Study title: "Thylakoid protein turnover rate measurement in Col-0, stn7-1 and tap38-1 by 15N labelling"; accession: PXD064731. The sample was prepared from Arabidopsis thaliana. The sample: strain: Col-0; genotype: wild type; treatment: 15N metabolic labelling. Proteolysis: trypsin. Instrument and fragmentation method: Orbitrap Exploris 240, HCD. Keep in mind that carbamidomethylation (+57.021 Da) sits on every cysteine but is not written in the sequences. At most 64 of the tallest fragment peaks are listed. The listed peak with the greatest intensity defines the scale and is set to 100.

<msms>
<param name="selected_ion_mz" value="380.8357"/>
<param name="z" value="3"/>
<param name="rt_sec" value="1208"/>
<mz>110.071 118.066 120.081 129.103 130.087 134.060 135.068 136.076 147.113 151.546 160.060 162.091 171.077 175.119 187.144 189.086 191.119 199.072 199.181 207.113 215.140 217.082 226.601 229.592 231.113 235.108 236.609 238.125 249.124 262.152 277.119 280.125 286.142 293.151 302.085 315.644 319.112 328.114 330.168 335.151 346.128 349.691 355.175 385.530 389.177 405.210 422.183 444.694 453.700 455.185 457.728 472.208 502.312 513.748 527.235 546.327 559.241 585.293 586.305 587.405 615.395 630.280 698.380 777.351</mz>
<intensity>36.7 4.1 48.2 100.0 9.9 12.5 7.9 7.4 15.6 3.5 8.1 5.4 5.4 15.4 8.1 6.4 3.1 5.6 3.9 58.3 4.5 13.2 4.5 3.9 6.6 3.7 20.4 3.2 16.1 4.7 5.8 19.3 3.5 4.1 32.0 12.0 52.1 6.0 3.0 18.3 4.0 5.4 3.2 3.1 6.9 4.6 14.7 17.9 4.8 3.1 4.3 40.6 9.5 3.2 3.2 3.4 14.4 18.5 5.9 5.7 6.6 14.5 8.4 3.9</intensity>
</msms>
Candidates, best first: {"SFEFAHCSR": "99%"}
Formula: C49H69N15O15S
Precursor error: +3.0 ppm
Intensity explained: 34%
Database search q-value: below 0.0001
Protein match: Probable methyltransferase PMT8 (At1g04430, Q940J9)
Protein positions: 279-287
Taxon: Arabidopsis thaliana
Observed mass: 1139.485 Da
Annotation:
175.119: y_1
262.152: y_2
422.183: y_3
559.241: y_4
280.125: y_4^2
630.280: y_5
315.644: y_5^2
777.351: y_6
389.177: y_6^2
453.700: y_7^2
527.235: y_8^2
235.108: b_2
444.694: y_7-H2O^2
207.113: a_2
110.071: H immonium
120.081: F immonium